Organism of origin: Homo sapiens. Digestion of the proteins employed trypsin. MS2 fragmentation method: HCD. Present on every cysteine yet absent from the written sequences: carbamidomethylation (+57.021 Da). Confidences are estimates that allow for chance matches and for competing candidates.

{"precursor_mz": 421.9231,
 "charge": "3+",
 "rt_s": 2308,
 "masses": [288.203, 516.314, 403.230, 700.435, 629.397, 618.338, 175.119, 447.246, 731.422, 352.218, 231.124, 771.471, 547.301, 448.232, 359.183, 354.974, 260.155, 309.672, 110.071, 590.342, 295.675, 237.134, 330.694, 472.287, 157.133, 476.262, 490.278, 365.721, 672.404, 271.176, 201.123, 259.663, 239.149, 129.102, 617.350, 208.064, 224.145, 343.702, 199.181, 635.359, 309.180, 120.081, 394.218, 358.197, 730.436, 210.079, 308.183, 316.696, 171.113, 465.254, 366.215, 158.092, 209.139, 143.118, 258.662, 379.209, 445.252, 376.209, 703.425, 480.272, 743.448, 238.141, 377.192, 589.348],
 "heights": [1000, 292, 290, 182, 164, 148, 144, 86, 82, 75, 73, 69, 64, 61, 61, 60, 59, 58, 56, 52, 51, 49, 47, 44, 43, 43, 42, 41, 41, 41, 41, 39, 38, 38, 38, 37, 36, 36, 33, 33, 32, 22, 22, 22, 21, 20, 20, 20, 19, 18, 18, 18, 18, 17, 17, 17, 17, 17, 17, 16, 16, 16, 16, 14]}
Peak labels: 288.203 y(2), 516.314 y(4), 403.230 y(3), 700.435 y(6), 629.397 y(5), 618.338 b(6)-NH3, 175.119 y(1), 731.422 b(7)-NH3, 771.471 y(7), 547.301 b(5)-NH3, 309.672 b(6)-NH3^2, 110.071 Imm-H, 237.134 HV internal, 476.262 b(4)-NH3, 365.721 b(7)-H2O^2, 271.176 y(2)-NH3, 239.149 b(2)-H2O, 617.350 b(6)-H2O, 635.359 b(6), 309.180 b(6)-H2O^2, 120.081 b(2)-H2O^2, 394.218 b(3), 730.436 b(7)-H2O, 171.113 VA internal, 366.215 b(7)-NH3^2, 158.092 y(1)-NH3, 209.139 HV-CO internal, 143.118 VA-CO internal, 258.662 y(4)^2, 379.209 HVAA internal, 376.209 b(3)-H2O, 480.272 b(9)-NH3^2, 238.141 b(4)-H2O^2, 377.192 b(3)-NH3
First choice: QKHVAALLDIR [almost certain]
Mods: none
Calculated monoisotopic mass: 1262.7459 Da
Mass error: +1.2 ppm
Intensity explained: 72%
Backbone bonds with an ion: 8 of 10
Protein's organism: Homo sapiens
Order taken from the database: Q1-H3